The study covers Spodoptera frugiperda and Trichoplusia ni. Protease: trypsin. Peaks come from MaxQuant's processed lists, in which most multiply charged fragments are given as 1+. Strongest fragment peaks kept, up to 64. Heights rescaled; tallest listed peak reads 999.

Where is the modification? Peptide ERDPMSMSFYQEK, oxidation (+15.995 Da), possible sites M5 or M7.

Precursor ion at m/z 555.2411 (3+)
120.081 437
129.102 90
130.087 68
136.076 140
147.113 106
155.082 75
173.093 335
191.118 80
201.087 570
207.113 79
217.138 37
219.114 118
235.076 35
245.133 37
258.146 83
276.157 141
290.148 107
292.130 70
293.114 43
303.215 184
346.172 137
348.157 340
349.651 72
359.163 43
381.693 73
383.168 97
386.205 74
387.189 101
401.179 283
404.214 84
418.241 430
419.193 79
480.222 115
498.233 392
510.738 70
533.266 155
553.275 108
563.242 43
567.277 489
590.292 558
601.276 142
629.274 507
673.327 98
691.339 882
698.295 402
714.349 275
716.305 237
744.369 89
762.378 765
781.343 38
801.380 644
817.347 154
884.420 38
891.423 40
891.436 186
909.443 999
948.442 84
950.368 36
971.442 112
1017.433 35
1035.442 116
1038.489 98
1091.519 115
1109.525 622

The signal assigned to b5 at 629.274, b6 at 716.305 and y8 at 1035.442 is compatible with M7 and not with M5. Assigned site M7: ERDPMSM(ox)SFYQEK.

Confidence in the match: 99%
Fragment annotation:
| m/z | ion |
|---|---|
| 801.38 | y6 |
| 629.27 | b5 |
| 567.28 | y4 |
| 120.08 | immonium F |
| 698.30 | b6-H2O |
| 498.23 | b4 |
| 401.18 | b3 |
| 714.35 | y5 |
| 716.31 | b6 |
| 601.28 | a5 |
| 276.16 | y2 |
| 136.08 | immonium Y |
| 1035.44 | y8 |
| 480.22 | b4-H2O |
| 147.11 | y1 |
| 387.19 | y3-NH3 |
| 383.17 | b3-H2O |
| 129.10 | y1-H2O |
| 404.21 | y3 |
| 258.15 | y2-H2O |
| 386.21 | y3-H2O |
| 349.65 | b6-H2O++ |
| 130.09 | y1-NH3 |
| 884.42 | y7-CH4SO |
| 950.37 | b8 |
| 1017.43 | y8-H2O |